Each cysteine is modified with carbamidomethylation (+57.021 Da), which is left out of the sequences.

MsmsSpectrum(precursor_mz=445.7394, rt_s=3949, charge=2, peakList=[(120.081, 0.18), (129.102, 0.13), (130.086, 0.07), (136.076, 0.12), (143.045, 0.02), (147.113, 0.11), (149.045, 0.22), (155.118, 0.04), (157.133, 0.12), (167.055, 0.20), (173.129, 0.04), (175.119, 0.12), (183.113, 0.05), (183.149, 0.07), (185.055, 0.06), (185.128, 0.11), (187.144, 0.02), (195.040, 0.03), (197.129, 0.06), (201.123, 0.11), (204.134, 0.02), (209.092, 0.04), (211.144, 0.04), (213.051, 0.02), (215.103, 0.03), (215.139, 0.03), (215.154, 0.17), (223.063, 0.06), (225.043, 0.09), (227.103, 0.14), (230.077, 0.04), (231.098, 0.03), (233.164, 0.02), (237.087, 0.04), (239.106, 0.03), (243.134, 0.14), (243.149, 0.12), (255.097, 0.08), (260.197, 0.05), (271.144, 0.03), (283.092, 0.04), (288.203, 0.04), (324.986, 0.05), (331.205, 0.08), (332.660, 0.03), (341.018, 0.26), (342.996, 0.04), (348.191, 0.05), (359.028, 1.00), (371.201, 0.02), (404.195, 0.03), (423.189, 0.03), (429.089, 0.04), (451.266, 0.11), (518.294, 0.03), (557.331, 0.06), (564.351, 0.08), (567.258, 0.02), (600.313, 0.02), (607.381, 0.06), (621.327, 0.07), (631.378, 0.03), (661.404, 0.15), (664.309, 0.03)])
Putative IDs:
#1 DNPLYIR, probability 90%
Mods: none; Calculated monoisotopic mass: 889.4658 Da; Error: -1.7 ppm; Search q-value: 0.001; Source protein: 1-phosphatidylinositol 3-phosphate 5-kinase (PIKFYVE, Q9Y2I7); Protein's organism: Homo sapiens; Observed mass: 889.464 Da
Fragment assignments:
y1	175.119
y2	288.203
y3	451.266
y4	564.351
y5	661.404
y5^2+	331.205
b2	230.077
b2-17	213.051
b4-17	423.189
immonium Y	136.076

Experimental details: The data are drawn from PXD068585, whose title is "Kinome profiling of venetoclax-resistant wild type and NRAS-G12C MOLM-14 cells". Taxonomy: Homo sapiens. Proteolysis: trypsin. Instrument: Q Exactive HF, HCD.